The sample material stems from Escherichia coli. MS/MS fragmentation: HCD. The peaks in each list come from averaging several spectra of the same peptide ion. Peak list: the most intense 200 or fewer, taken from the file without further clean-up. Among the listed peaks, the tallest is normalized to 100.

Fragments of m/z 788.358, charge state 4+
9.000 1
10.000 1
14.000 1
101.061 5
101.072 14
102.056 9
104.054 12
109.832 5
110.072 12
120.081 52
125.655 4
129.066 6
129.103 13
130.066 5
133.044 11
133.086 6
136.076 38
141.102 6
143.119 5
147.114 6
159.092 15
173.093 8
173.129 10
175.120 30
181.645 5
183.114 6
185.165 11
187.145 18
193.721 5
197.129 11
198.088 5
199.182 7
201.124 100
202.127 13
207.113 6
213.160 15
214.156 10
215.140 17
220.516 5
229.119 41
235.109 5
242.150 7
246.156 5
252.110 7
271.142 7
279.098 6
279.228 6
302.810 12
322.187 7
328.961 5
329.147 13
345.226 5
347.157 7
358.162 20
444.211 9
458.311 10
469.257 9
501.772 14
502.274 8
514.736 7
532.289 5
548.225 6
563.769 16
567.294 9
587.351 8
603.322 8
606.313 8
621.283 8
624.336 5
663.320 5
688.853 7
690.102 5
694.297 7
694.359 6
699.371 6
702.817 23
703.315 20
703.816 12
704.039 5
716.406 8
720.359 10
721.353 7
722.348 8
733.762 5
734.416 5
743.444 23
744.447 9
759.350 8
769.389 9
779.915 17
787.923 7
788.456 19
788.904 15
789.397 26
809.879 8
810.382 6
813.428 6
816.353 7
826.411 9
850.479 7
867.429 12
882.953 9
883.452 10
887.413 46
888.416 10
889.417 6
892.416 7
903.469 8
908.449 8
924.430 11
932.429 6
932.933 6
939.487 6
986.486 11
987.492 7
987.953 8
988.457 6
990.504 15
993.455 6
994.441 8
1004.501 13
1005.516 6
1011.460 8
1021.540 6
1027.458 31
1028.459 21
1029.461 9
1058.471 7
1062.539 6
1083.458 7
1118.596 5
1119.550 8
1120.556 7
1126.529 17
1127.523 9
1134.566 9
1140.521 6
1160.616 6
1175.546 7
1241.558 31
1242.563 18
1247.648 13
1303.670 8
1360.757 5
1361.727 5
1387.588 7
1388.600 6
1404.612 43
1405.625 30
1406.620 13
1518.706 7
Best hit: DLELGGHMASFQ(deam)SSATIYDVC(cam)FNHFFR, 99%
Modifications: deamidation on Q12 and carbamidomethylation on C21
Formula: C141H200N36O43S2
Intensity explained: 53%
Bond coverage: 18 of 26
Peaks accounted for:
- Imm-E, 102.06
- Imm-M, 104.05
- Imm-H, 110.07
- Imm-F, 120.08
- Imm-C(cam), 133.04
- Imm-Y, 136.08
- int. AT, 173.09
- y1, 175.12
- int. TI-CO, 187.15
- int. TI-H2O, 197.13
- a2, 201.12
- a2+i, 202.13
- int. SF-CO, 207.11
- int. TI, 215.14
- b2, 229.12
- int. SF, 235.11
- int. NH, 252.11
- int. YD, 279.10
- y2, 322.19
- int. SSAT, 347.16
- b3, 358.16
- y3, 469.26
- y8²⁺, 563.77
- y4, 606.31
- y9²⁺, 621.28
- y10-NH3²⁺, 694.30
- a7, 694.36
- y10²⁺, 702.82
- y10²⁺+i, 703.32
- y10²⁺+2i, 703.82
- y5, 720.36
- y5+i, 721.35
- b7, 722.35
- y11²⁺, 759.35
- y12²⁺, 809.88
- y12²⁺+i, 810.38
- y6, 867.43
- b9, 924.43
- y15²⁺, 932.43
- y15²⁺+i, 932.93
- y16-H2O²⁺, 987.95
- y16-H2O²⁺+i, 988.46
- b10-H2O, 993.46
- b10, 1011.46
- y7, 1027.46
- y7+i, 1028.46
- y7+2i, 1029.46
- y8, 1126.53
- y8+i, 1127.52
- b11-H2O, 1140.52
- y9, 1241.56
- y9+i, 1242.56
- y10-NH3, 1387.59
- y10-NH3+i, 1388.60
- y10, 1404.61
- y10+i, 1405.63
- y10+2i, 1406.62